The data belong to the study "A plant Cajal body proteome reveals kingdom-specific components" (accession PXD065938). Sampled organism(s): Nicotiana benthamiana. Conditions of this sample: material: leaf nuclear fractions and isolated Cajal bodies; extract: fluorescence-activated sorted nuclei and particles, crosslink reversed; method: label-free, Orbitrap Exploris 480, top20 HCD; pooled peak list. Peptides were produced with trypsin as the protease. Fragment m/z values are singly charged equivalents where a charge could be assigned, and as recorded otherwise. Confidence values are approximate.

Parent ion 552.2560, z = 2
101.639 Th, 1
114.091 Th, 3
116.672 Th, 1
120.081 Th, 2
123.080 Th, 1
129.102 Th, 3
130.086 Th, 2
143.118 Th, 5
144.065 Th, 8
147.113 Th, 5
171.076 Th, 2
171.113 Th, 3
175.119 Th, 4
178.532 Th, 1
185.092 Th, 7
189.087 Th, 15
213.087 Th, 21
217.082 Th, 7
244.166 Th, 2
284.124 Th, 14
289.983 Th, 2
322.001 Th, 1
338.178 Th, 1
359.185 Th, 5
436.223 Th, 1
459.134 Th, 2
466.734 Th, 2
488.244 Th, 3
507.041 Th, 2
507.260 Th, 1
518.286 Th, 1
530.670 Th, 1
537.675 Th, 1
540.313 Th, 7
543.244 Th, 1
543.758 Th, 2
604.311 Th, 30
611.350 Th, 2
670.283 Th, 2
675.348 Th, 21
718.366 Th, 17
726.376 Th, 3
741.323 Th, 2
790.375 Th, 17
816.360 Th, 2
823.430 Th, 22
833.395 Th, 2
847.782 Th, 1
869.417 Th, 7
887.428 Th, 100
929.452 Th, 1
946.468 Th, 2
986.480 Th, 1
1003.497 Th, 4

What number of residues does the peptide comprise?
11 amino acid residues.

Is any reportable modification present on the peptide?
Yes. Modification(s): oxidation on M8.

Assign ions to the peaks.
887.428 = y9; 604.311 = y6; 823.430 = y9-CH4SO; 675.348 = y7; 213.087 = int. PD; 790.375 = y8; 189.087 = a2; 284.124 = int. PDA; 217.082 = b2; 185.092 = int. PD-CO; 869.417 = y9-H2O; 540.313 = y6-CH4SO; 147.113 = y1; 129.102 = y1-H2O; 726.376 = y8-CH4SO; 611.350 = y7-CH4SO; 130.086 = y1-NH3; 507.260 = y5; 338.178 = y7++; 436.223 = y4; 543.244 = p-H2O++

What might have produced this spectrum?
DTPDAPAM[Oxidation]AAK
Chance of being right: 99%

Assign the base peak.
m/z 887.428 is due to y9, that is, the last 9 residues (PDAPAMAAK), charge 1+.

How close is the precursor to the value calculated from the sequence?
Calculation gives m/z 552.2555, hence an error of +0.9 ppm.

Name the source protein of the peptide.
Dicarboxylate transporter 2.1, chloroplastic-like (LOC104224956, A0A1U7W8P1, Nicotiana sylvestris), residues 357 to 367 (other genes whose proteins hold it: 1).

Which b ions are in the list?
b2.